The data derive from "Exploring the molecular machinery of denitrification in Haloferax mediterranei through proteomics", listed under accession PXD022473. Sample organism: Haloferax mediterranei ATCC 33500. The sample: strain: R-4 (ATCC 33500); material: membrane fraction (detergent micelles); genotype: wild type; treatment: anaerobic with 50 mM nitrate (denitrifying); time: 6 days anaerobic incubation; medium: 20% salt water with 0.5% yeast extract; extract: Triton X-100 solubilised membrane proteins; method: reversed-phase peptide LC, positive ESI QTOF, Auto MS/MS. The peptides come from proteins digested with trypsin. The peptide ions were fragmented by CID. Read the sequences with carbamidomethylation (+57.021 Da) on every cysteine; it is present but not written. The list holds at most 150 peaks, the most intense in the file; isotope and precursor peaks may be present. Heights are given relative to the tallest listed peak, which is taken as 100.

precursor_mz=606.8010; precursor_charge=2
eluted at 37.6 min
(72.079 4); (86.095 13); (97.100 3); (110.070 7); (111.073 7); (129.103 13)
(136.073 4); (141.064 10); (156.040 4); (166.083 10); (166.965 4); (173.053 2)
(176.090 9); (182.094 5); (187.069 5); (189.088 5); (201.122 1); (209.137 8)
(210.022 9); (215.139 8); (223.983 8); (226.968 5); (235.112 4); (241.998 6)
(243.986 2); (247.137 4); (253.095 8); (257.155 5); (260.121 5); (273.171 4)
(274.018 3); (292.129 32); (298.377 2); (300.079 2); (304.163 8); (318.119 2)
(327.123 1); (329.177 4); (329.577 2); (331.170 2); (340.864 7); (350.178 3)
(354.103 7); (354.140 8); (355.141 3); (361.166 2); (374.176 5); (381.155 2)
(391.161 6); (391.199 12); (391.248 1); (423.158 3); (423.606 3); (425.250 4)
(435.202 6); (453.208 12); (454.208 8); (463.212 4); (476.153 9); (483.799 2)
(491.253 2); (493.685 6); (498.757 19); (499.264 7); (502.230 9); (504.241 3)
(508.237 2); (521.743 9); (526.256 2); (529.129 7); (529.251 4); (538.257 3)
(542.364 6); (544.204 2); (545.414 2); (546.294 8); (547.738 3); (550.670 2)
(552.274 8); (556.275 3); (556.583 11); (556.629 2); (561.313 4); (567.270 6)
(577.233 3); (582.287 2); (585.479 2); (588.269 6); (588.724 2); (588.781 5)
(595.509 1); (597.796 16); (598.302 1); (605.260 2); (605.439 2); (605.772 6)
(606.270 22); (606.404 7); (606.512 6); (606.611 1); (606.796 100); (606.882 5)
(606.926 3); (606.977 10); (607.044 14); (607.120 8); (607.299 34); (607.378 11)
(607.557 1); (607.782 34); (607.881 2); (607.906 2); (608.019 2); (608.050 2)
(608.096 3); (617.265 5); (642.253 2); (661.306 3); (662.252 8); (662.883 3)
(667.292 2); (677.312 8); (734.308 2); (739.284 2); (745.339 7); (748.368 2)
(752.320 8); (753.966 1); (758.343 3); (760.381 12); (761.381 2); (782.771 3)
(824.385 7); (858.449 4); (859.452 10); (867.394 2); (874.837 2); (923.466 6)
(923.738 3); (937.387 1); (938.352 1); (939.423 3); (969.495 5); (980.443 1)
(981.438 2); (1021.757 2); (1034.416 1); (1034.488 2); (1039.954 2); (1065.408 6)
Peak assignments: 304.163 (y2), 546.294 (y4), 661.306 (y5), 760.381 (y6), 859.452 (y7), 498.757 (y8^2+), 556.275 (y9^2+), 354.140 (b3), 453.208 (b4), 552.274 (b5), 667.292 (b6), 529.251 (y4-NH3), 435.202 (b4-H2O), 189.088 (a2), 597.796 (parent-H2O^2+), 606.796 (parent^2+), 72.079 (imm V), 86.095 (imm L/I), 110.070 (imm H), 355.141 (b3 isotope), 598.302 (parent-H2O^2+ isotope), 761.381 (y6 isotope)
Leading candidate: TDHVVDELER
Confidence: probable, 90%
Modifications: none
Formula: C50H81N15O20
Backbone bonds with an ion: 7 of 9
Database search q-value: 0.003